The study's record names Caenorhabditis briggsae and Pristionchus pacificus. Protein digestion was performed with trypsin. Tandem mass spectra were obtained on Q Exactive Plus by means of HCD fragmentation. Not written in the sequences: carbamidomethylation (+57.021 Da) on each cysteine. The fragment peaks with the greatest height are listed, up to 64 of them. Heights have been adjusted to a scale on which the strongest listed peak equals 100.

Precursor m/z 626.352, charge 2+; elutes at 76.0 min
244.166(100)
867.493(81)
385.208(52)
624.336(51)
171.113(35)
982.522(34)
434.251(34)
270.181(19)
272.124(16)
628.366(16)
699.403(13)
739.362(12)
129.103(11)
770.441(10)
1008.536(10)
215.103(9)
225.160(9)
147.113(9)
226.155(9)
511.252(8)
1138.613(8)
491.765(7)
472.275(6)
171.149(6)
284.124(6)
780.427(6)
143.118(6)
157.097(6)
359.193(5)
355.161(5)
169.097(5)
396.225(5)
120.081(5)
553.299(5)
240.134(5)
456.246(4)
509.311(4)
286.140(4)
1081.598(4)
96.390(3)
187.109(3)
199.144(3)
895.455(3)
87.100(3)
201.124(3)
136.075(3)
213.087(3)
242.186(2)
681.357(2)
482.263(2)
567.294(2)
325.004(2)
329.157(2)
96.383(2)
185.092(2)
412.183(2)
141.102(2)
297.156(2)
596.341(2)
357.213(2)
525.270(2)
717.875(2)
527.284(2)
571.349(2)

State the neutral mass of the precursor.
1250.689 Da; that is (m/z − 1.00728) times 2.

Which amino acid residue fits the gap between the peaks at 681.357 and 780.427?
gap=99.070; residue=valine (V); residue mass=99.068

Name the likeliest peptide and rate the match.
#1 LGVDPAAGVLDPK (very high)

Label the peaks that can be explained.
y1 at 147.113; y2 at 244.166; y3 at 359.193; y4 at 472.275; y5 at 571.349; y6 at 628.366; y7 at 699.403; y8 at 770.441; y9 at 867.493; y9++ at 434.251; y10 at 982.522; y10++ at 491.765; y11 at 1081.598; y12 at 1138.613; b2 at 171.113; b3 at 270.181; b4 at 385.208; b5 at 482.263; b6 at 553.299; b7 at 624.336; b8 at 681.357; b9 at 780.427; b11 at 1008.536; y1-H2O at 129.103; y2-H2O at 226.155; a2 at 143.118; a3 at 242.186; a4 at 357.213; a7 at 596.341; internal-PA-CO at 141.102; internal-GV at 157.097; internal-PA at 169.097; internal-DP-CO at 185.092; internal-VD-CO at 187.109; internal-DP at 213.087; internal-VD at 215.103; internal-PAA at 240.134; internal-GVD at 272.124; internal-DPA at 284.124; internal-PAAG at 297.156; internal-DPAA at 355.161; internal-PAAGV at 396.225; internal-PAAGVL at 509.311

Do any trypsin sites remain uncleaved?
No missed cleavages.